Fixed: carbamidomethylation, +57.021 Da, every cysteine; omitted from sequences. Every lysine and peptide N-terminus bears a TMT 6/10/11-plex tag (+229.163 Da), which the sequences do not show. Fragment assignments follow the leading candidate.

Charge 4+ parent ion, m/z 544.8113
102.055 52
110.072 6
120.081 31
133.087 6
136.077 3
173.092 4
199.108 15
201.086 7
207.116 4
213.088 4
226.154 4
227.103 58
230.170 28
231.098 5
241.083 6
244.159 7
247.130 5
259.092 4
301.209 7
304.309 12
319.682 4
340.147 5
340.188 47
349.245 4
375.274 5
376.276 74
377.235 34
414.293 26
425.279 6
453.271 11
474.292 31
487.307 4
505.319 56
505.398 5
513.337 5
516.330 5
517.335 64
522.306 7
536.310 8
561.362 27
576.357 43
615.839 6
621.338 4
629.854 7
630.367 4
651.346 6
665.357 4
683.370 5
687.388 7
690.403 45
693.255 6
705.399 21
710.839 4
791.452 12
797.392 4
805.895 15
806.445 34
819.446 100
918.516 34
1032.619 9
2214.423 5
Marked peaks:
376.28  y1
505.32  y2
576.36  y3
705.40  y4
806.45  y5
1032.62  y7
629.85  y9^2
301.21  b1
414.29  b2
561.36  b3
690.40  b4
819.45  b5
918.52  b6
487.31  y2-18
244.16  y2-18^2
687.39  y4-18
621.34  y9-17^2
791.45  a5
173.09  int EA-28
199.11  int PE-28
201.09  int EA
213.09  int TE-18
227.10  int PE
231.10  int TE
241.08  int EE-18
259.09  int EE
340.19  int PEL
453.27  int PELL
102.06  imm. E
120.08  imm. F
230.17  intact tag
Candidate peptides:
1) ALFEEVPELLTEAEK: 0.99
Modified residues: only the fixed ones | Molecular formula: C94[13C]8H164N18[15N]2O31 | Calculated monoisotopic mass: 2175.2080 Da | Precursor mass error: +3.7 ppm | Intensity explained: 74% | Backbone bonds with an ion: 12 of 14 | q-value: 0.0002 | Taxon: Rattus norvegicus | Order not shown by the fragments: P7-E8

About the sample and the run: Source species: Rattus norvegicus. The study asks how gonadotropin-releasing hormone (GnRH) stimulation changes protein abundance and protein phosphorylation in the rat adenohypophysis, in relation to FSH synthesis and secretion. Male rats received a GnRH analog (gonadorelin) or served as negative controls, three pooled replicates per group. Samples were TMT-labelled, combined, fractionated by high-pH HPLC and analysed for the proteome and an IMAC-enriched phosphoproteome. Experimental condition: material: adenohypophysis; multiplexed conditions: negative control and GnRH (gonadorelin) treated. The protease used was trypsin. Data were collected with HCD fragmentation on Q Exactive HF.